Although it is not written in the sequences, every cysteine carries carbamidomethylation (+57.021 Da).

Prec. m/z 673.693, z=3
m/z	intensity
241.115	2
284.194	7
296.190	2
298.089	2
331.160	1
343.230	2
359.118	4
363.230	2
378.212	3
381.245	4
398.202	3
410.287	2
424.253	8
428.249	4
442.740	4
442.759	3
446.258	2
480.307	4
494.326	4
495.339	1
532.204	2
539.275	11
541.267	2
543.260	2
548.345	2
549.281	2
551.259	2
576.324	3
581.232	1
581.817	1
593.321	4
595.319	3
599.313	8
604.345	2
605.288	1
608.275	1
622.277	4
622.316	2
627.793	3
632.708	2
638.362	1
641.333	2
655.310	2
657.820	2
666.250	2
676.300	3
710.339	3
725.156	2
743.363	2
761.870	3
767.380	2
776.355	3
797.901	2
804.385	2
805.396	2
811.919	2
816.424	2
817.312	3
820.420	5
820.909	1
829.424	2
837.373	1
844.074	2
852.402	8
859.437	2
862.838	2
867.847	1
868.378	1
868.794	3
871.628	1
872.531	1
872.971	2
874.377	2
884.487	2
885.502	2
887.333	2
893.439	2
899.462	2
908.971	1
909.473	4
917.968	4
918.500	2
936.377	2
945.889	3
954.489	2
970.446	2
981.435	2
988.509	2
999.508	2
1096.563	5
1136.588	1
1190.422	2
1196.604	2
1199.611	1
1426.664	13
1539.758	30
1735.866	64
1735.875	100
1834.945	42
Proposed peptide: LAVPVINDTPDYKFEIGK
Probability correct: 99%
Theoretical neutral mass: 2018.0724 Da; Cleavages seen: 11 of 17; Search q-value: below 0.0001; Measured neutral mass: 2018.057 Da; Order taken from the database: L1-A2, N7-D8, Y12-K13, E15-K18
What each peak is:
1735.875 y15+
1834.945 y16+
1539.758 y13+
1426.664 y12+
539.275 PVIND internal
424.253 PVIN internal
599.313 y10++
284.194 b3+
1096.563 y9+
381.245 b4+
909.473 y16-NH3++
917.968 y16++
428.249 y4-H2O+
442.740 y7++
593.321 y5+
480.307 b5+
761.870 y13-NH3++
446.258 y4+
363.230 b4-H2O+
884.487 y7+
899.462 b16-H2O++
999.508 y8+
859.437 y15-H2O++
908.971 y16-H2O++

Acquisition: Proteins were proteolysed with trypsin.